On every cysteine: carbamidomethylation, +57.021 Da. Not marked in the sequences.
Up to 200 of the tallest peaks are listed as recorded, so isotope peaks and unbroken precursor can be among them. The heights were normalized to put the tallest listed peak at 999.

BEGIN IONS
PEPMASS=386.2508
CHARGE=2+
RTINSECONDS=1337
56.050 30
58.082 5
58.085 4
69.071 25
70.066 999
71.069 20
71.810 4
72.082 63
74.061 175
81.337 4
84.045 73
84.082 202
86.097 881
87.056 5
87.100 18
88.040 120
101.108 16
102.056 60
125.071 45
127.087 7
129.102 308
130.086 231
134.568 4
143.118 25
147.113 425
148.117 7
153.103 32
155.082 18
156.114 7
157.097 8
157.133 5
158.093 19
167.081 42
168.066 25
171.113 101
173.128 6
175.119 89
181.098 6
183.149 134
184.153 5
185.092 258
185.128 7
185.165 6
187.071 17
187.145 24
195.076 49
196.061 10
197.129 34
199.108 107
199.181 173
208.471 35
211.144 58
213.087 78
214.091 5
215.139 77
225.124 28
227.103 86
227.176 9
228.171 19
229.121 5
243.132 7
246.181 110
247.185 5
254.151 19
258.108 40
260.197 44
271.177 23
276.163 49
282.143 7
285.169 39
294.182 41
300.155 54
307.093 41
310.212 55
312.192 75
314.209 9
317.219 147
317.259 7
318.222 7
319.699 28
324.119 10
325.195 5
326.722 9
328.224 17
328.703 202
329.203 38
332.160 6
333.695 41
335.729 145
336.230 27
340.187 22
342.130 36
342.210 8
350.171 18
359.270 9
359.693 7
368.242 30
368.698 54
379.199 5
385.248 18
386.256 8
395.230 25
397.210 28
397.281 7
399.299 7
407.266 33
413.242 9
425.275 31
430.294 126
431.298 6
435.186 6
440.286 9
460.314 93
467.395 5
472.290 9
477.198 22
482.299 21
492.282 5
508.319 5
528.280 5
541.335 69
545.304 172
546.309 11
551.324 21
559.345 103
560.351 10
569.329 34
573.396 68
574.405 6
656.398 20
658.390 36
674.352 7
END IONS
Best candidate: TPITIVK - 0.99
Modifications: none
Chemical formula: C36H66N8O10
Theoretical neutral mass: 770.4902 Da
Precursor error: -4.1 ppm
Share of listed intensity explained: 59%
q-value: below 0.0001
Species: Felis catus
Order taken from the database: none
Annotation:
147.113 y1
246.181 y2
460.314 y4
573.396 y5
335.729 y6^2+
199.108 b2
312.192 b3
413.242 b4
129.102 y1-H2O
130.086 y1-NH3
228.171 y2-H2O
326.722 y6-H2O^2+
181.098 b2-H2O
294.182 b3-H2O
395.230 b4-H2O
74.061 a1
171.113 a2
385.248 a4
386.256 precursor^2+
183.149 PI-CO internal
187.145 IT-CO internal
197.129 IT-H2O internal
211.144 PI internal
215.139 IT internal
310.212 ITI-H2O internal
314.209 TIV internal
328.224 ITI internal
425.275 PITI internal
70.066 P immonium
72.082 V immonium
84.082 K-NH3 immonium
86.097 L/I immonium
101.108 K immonium
71.069 P immonium 13C
87.100 L/I immonium 13C
148.117 y1 13C
184.153 PI-CO internal 13C
247.185 y2 13C
336.230 y6^2+ 13C
574.405 y5 13C

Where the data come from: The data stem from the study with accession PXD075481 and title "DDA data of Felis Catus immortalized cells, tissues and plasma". Taxonomy: Felis catus. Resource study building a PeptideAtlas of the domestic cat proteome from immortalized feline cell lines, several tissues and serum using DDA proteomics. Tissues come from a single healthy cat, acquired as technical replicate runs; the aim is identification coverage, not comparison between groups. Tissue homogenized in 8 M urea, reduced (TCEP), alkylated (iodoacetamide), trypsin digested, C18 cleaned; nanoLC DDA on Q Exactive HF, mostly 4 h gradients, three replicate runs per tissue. Conditions of this sample: material: brain tissue; health: healthy. Proteins were subjected to digestion with trypsin. MS instrument: Q Exactive HF | fragmentation: HCD.